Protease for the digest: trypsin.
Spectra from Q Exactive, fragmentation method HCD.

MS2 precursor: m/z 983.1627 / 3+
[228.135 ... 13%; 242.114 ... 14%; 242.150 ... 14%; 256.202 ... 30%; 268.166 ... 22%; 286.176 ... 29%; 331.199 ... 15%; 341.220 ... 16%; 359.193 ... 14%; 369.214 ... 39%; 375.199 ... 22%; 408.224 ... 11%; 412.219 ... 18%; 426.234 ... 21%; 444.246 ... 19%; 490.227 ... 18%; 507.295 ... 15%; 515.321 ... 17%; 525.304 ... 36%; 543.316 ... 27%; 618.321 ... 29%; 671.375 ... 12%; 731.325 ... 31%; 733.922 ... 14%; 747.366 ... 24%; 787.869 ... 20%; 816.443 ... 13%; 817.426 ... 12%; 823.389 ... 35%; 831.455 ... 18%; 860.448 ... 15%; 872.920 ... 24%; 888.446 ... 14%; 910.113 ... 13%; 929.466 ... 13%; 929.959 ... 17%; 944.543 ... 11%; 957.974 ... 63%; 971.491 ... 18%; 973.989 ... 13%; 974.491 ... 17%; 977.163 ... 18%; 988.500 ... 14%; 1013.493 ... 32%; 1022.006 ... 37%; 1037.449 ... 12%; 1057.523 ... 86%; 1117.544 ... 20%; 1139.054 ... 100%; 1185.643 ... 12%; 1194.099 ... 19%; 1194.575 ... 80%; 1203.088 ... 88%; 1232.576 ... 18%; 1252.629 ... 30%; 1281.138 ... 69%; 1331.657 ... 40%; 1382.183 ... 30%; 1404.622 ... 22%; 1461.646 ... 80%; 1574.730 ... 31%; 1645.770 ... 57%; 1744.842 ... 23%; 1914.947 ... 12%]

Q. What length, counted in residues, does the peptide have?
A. The peptide is 28 residues long.

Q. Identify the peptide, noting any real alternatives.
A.
1) ALTTGVQYAQGLVALGGDDEQLEKDNNK [0.99]

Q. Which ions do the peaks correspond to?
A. {"y21++": 1139.054, "y22++": 1203.088, "y20++": 1057.523, "y13+": 1461.646, "y22-NH3++": 1194.575, "y24++": 1281.138, "y18++": 957.974, "y15+": 1645.770, "y25++": 1331.657, "b4-H2O+": 369.214, "y19++": 1022.006, "b6-H2O+": 525.304, "y15++": 823.389, "y19-NH3++": 1013.493, "y13++": 731.325, "y14+": 1574.730, "y26++": 1382.183, "y23++": 1252.629, "y5+": 618.321, "b3+": 286.176, "b6+": 543.316, "y6+": 747.366, "y16++": 872.920, "y16+": 1744.842, "b3-H2O+": 268.166, "y3+": 375.199, "y12+": 1404.622, "b5-H2O+": 426.234, "y9+": 1117.544, "y14++": 787.869, "b5+": 444.246, "precursor-H2O+++": 977.163, "y8-NH3+": 971.491, "y4+": 490.227, "y10+": 1232.576, "a6+": 515.321, "int(GLVA)": 341.220, "y7+": 860.448, "b9-NH3+": 888.446, "int(TTGV)": 359.193, "int(QL)": 242.150, "y8+": 988.500, "y17++": 929.466, "int(VQ)": 228.135, "y18+": 1914.947, "b7+": 671.375}

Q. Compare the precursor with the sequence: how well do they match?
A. theoretical_mz=983.1596; error=+3.1 ppm.

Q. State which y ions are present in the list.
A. y3, y4, y5, y6, y7, y8, y9, y10, y12, y13, y14, y15, y16, y17, y18, y19, y20, y21, y22, y23, y24, y25 and y26.

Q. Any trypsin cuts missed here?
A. Yes, 1; the enzyme did not cut after K24.